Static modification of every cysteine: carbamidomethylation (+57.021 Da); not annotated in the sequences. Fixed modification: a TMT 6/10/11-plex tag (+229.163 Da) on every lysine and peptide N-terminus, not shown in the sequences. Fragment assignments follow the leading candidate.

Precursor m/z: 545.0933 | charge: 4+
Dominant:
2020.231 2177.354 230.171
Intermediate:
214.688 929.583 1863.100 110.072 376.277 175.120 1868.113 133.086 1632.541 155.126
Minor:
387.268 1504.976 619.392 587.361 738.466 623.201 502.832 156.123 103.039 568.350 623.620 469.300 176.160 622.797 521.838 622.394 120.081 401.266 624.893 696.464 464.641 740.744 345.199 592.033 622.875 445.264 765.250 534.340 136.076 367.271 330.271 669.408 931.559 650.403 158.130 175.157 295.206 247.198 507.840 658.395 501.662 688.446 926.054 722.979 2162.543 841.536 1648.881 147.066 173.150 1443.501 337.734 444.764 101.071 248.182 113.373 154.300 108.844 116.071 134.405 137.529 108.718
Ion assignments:
376.277  y1 +K
367.271  y2 2+ +K
502.832  y5 2+ +AAE
568.350  y6 2+ +M
624.893  y7 2+ +L
345.199  b1 +D
401.266  b3 2+ +KV
929.583  b4 +Q
521.838  b5 2+ +L
587.361  b6 2+ +M
622.875  b7 2+ +A
658.395  b8 2+ +A
2177.354  prec
101.071  Q immonium
230.171  cleaved tag
Putative IDs:
  DKVQLMAAEKK, 0.90
PTMs: only the fixed ones
Elemental formula: C86[13C]16H177N19[15N]4O25S
Calculated mass: 2176.3425 Da
Error: +0.7 ppm
Share of listed intensity explained: 38%
Backbone bonds with an ion: 9 of 10
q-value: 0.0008
Organism: Homo sapiens

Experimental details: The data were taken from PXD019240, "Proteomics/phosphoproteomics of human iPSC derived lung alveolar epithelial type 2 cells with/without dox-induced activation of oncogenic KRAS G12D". Origin (species): Homo sapiens. Recorded for this sample: strain: iPSC line with NKX2-1 GFP and SFTPC tdTomato reporters; material: iPSC-derived alveolar epithelial type 2 cells; genotype: doxycycline-inducible KRAS G12D in AAVS1; extract: whole proteome; tmt mix: doxycycline vs vehicle. The digest was prepared with trypsin. Instrument used: Q Exactive HF-X. Peaks come from MaxQuant's processed lists, in which most multiply charged fragments are given as 1+.